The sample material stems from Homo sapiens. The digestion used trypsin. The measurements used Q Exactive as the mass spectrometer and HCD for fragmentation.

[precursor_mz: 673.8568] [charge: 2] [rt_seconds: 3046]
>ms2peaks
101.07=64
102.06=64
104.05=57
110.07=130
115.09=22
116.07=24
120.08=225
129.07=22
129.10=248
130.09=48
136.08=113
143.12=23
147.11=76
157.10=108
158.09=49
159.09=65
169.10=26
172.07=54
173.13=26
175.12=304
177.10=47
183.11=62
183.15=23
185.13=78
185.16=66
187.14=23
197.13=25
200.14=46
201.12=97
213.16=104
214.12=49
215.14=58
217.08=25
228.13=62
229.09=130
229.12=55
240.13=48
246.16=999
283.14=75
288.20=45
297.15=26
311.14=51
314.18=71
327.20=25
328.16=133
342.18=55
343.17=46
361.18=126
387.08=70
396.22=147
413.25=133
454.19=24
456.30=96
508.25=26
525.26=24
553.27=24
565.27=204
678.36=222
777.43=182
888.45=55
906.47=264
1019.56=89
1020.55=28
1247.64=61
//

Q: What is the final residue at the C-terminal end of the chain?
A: Arginine, symbol R.

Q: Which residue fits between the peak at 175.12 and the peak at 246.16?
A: The difference is 71.04, which corresponds to alanine (A), residue mass 71.04.

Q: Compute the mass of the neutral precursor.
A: First m/z − 1.00728, then × 2: 1345.699 Da.

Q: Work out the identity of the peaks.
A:
102.06	E immonium
120.08	F immonium
129.10	a2
157.10	b2
158.09	y1-NH3
172.07	int. GN
175.12	y1
185.16	int. VL-CO
200.14	int. NI-CO
201.12	int. EV-CO
213.16	int. VL
214.12	b3
228.13	int. NI
229.09	int. GGN
229.12	int. EV
246.16	y2
311.14	b4-NH3
328.16	b4
342.18	int. GGNI
343.17	y3-H2O
361.18	y3
508.25	y4
553.27	b6-NH3
565.27	y5
678.36	y6
777.43	y7
888.45	y8-H2O
906.47	y8
1019.56	y9
1247.64	y12

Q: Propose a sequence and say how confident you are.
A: VGGNIEVLGFN(deam)AR (near certain, 99%)

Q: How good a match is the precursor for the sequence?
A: Calculated m/z 673.8568 implies an error of 0.0 ppm.